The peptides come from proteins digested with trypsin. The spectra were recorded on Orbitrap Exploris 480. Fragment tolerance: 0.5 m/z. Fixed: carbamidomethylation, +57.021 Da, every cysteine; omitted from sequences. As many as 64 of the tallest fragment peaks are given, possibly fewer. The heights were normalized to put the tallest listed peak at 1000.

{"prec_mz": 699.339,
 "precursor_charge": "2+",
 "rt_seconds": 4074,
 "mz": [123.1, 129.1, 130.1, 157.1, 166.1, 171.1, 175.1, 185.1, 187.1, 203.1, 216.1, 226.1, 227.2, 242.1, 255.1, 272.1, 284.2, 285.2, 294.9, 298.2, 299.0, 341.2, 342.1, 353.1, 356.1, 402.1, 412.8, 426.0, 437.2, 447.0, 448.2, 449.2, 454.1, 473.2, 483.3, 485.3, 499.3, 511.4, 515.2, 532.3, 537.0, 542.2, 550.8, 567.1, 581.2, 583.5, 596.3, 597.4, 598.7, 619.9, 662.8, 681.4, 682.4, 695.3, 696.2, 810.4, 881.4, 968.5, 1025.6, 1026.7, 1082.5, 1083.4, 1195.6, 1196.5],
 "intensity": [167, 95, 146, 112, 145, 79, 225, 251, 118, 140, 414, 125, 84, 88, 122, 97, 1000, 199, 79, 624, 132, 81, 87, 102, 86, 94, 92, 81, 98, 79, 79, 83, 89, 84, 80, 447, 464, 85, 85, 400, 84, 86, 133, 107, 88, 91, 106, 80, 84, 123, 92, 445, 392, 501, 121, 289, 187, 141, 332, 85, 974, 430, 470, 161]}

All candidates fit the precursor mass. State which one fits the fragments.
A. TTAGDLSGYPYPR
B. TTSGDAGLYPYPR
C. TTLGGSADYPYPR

C.

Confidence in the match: firm, 99%
What each peak is: 1082.5 y10, 298.2 b3-H2O, 695.3 y5, 1195.6 y11, 499.3 b6-H2O, 1083.4 y10 isotope, 532.3 y4, 1025.6 y9, 810.4 y6, 185.1 b2-H2O, 175.1 y1 or a2, 881.4 y7, 1196.5 y11 isotope, 968.5 y8, 203.1 b2, 255.1 y2-NH3, 696.2 y5 isotope, 157.1 y1-H2O, 272.1 y2, 1026.7 y9 isotope, 515.2 y4-NH3